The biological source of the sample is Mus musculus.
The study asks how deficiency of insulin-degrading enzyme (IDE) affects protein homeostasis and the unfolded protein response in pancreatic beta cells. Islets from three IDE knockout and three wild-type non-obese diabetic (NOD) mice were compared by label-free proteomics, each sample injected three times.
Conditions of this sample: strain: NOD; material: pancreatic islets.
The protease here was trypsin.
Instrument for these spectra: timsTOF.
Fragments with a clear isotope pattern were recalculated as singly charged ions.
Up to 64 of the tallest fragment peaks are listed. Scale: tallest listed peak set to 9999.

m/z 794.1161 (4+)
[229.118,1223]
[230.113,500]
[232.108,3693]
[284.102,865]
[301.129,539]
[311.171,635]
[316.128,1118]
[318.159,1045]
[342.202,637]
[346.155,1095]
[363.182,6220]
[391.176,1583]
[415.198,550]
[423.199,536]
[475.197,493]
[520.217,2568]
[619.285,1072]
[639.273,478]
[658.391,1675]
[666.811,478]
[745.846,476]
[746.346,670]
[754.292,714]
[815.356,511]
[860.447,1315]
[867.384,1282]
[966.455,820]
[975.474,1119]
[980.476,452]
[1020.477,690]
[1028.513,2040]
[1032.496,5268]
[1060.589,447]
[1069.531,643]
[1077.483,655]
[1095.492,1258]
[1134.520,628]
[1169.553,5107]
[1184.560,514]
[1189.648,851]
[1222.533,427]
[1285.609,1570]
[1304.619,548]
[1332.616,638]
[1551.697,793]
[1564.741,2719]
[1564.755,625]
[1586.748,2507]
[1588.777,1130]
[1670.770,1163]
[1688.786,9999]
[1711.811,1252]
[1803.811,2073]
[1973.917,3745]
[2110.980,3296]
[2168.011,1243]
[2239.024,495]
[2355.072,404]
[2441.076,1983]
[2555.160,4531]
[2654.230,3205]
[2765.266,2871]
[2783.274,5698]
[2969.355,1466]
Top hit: no peptide assigned
Precursor neutral mass: 3172.435 Da